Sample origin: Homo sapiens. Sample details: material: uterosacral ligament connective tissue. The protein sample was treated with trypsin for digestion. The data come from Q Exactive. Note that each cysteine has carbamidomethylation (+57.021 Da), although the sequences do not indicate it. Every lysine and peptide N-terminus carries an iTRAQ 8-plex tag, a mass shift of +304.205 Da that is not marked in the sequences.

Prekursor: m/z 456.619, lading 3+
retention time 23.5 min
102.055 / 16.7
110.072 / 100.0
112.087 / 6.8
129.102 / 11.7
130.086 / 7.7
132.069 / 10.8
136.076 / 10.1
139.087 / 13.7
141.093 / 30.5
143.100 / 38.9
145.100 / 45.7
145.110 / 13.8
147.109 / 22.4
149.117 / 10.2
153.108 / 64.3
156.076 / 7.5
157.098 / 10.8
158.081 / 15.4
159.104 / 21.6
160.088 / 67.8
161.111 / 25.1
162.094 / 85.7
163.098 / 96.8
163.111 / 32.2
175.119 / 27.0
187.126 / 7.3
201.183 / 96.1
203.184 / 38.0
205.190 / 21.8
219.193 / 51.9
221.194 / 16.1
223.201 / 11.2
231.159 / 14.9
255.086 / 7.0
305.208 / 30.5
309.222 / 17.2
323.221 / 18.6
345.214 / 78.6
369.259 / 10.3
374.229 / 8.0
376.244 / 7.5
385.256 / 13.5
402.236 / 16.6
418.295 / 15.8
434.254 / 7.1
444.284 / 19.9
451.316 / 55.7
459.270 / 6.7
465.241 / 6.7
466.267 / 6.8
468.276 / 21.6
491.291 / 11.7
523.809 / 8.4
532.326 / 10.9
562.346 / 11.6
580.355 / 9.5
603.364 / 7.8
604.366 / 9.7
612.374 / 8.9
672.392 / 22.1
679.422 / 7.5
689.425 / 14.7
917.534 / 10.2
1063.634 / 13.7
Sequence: unknown
Neutral mass: 1366.835 Da